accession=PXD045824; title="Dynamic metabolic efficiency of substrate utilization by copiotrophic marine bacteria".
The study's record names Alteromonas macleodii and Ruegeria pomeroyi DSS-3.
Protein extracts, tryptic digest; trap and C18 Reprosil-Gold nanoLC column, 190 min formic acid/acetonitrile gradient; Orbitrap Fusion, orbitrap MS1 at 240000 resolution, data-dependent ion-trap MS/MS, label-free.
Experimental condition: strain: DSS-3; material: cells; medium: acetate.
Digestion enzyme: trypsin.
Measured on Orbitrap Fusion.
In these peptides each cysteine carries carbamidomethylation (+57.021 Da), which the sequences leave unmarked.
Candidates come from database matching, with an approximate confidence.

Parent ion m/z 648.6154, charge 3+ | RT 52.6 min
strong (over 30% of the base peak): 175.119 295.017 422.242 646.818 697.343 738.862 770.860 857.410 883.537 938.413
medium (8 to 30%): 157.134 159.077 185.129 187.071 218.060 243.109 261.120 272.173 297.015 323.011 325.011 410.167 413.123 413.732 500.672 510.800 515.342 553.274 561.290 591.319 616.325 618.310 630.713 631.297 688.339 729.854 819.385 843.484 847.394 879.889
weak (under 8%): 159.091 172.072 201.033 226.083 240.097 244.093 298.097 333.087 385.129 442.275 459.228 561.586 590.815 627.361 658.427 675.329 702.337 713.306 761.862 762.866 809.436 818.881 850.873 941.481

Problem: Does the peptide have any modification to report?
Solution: Yes. The peptide carries the following: oxidation on M5.

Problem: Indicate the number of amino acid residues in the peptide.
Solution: Residues: 17.

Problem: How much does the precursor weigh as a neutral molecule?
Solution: Result 1942.824 Da; calc: (m/z − 1.00728) × 3.

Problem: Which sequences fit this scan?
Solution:
1. ADGCM(ox)TGNYDQAEALRR	0.99

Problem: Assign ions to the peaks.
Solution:
y1 +R	175.12
y4 +ALR	515.34
y7 +QAE	843.48
y7 2+	422.24
y9 2+ +YD	561.29
y10 2+ +N	618.31
y11 2+ +G	646.82
y12 2+ +T	697.34
y13 2+ +M(ox)	770.86
y14 2+ +C	850.87
b2 +AD	187.07
b3 +G	244.09
y5-NH3	627.36
y7-NH3 2+	413.73
y8-NH3	941.48
y12-H2O 2+	688.34
y13-CH4SO 2+	738.86
y13-H2O 2+	761.86
y14-CH4SO 2+	818.88
b3-H2O	226.08
a2	159.08
int. DGC	333.09
y14-CH4SO 2+ 13C	819.39

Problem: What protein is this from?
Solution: Carboxyvinyl-carboxyphosphonate phosphorylmutase (SPO1085, Q5LUG9, Ruegeria pomeroyi), residues 151 to 167.

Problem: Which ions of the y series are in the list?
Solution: y1, y4, y7, y9, y10, y11, y12, y13 and y14.

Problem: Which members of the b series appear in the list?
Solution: b2 and b3.